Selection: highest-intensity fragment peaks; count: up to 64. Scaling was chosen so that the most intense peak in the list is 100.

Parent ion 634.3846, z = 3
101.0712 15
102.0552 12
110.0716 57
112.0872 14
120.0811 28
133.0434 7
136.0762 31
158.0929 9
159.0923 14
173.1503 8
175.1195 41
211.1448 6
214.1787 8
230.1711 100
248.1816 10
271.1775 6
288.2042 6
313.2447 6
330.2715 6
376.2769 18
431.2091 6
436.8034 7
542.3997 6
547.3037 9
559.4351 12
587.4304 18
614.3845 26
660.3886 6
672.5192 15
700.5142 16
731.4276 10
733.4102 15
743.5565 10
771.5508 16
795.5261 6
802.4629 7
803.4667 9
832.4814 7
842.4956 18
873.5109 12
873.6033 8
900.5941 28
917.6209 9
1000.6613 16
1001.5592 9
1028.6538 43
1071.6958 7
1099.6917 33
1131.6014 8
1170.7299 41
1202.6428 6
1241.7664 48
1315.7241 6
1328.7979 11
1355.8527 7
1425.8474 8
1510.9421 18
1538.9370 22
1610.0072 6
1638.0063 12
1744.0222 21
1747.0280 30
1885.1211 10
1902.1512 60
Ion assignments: 175.12 [y1 +R]; 288.20 [y2 +L]; 547.30 [y4 +VC[Carbamidomethyl]]; 660.39 [y5 +I]; 731.43 [y6 +A]; 802.46 [y7 +A]; 1001.56 [y9 +QA]; 587.43 [b1 +[TMT6plex]-K[TMT6plex]]; 700.51 [b2 +L]; 771.55 [b3 +A]; 900.59 [b4 +E]; 1028.65 [b5 +Q]; 1099.69 [b6 +A]; 1170.73 [b7 +A]; 1241.77 [b8 +A]; 158.09 [y1-NH3]; 271.18 [y2-NH3]; 431.21 [y3-NH3]; 559.44 [a1]; 672.52 [a2]; 743.56 [a3]; 1000.66 [a5]; 1071.70 [a6]; 101.07 [imm. Q]; 102.06 [imm. E]; 112.09 [imm. R-NH3]; 133.04 [imm. C(cam)]; 230.17 [cleaved tag]
Ranked matches: {"[TMT6plex]-K[TMT6plex]LAEQAAAIVC[Carbamidomethyl]LR": "99%"}
PTMs: a TMT 6/10/11-plex tag on the N-terminus, a TMT 6/10/11-plex tag on K1 and carbamidomethylation on C11; Calculated monoisotopic mass: 1900.1334 Da; Precursor error: -0.7 ppm; Explained intensity: 51%; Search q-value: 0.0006; Protein match: tRNA-dihydrouridine(20) synthase [NAD(P)+]-like (DUS2, Q9NX74); Protein's organism: Homo sapiens; Neutral mass: 1900.132 Da; Order taken from the database: V10-C11

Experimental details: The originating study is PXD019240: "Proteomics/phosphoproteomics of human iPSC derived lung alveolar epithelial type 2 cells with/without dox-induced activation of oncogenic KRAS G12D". The origin of the sample is Homo sapiens. Sample details: strain: iPSC line with NKX2-1 GFP and SFTPC tdTomato reporters; material: iPSC-derived alveolar epithelial type 2 cells; genotype: doxycycline-inducible KRAS G12D in AAVS1; extract: whole proteome; tmt mix: doxycycline vs vehicle. Proteins were subjected to digestion with trypsin. Instrument = Q Exactive HF-X. Fragments with a clear isotope pattern were recalculated as singly charged ions.